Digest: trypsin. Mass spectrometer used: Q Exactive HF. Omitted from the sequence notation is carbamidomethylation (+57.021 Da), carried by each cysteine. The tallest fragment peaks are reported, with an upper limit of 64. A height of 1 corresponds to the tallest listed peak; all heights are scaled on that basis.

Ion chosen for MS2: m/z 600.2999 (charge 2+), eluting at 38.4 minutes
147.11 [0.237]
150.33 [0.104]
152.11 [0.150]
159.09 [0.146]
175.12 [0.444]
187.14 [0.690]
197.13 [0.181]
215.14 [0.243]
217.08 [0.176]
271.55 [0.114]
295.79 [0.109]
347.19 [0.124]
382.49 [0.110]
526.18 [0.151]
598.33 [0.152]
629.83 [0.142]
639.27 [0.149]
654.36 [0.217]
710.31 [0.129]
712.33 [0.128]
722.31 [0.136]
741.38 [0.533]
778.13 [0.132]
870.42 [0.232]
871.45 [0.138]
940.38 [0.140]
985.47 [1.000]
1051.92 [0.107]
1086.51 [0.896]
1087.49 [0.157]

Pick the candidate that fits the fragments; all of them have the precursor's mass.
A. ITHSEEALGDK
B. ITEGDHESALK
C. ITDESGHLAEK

C

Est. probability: 99%
Labelled peaks:
147.11: y1
187.14: a2
197.13: b2-H2O
215.14: b2
217.08: internal-TD
347.19: y3
654.36: y6
722.31: b7-H2O
741.38: y7
870.42: y8
985.47: y9
1086.51: y10